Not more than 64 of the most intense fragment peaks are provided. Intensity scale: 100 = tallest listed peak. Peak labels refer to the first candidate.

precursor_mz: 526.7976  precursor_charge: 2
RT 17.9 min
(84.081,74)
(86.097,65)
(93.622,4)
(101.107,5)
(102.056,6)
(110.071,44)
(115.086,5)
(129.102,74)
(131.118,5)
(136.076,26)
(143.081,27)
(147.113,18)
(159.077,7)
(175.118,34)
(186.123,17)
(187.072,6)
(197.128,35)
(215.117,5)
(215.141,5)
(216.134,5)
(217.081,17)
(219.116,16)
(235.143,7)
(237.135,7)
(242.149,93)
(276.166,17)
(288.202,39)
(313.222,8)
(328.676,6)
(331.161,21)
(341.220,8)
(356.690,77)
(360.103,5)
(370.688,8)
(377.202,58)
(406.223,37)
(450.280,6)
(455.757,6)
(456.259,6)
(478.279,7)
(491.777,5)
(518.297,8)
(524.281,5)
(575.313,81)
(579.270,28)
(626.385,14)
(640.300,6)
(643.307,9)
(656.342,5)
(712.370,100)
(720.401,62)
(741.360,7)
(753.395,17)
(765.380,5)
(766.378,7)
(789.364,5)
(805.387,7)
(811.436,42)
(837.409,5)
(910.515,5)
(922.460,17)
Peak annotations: 86.097 -> imm. L/I, 102.056 -> imm. E, 110.071 -> imm. H, 115.086 -> a2, 143.081 -> b2, 159.077 -> GT internal, 175.118 -> y1, 237.135 -> VH internal, 242.149 -> b3, 288.202 -> y2, 313.222 -> a4, 341.220 -> b4, 356.690 -> y6^2+, 406.223 -> y7^2+, 450.280 -> a5, 455.757 -> y8^2+, 456.259 -> y8^2+ M+1, 478.279 -> b5, 518.297 -> y4, 575.313 -> y5, 712.370 -> y6, 765.380 -> b8, 811.436 -> y7, 910.515 -> y8
ID: AAVVHGTELR - 99%
Chemical formula: C45H77N15O14
Monoisotopic mass: 1051.5774 Da
Intensity explained: 53%
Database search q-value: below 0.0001
Measured neutral mass: 1051.581 Da
Residues the ladder does not order: T7-E8
Likely also present: KSDPVVSYR (2+), giving 216.134 -> b2, 331.161 -> b3, 524.281 -> y4, 720.401 -> y6, 922.460 -> y8

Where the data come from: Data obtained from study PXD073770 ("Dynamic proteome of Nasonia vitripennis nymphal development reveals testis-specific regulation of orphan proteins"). The material is from Nasonia vitripennis. Cleaved with trypsin. Data acquired on Q Exactive HF.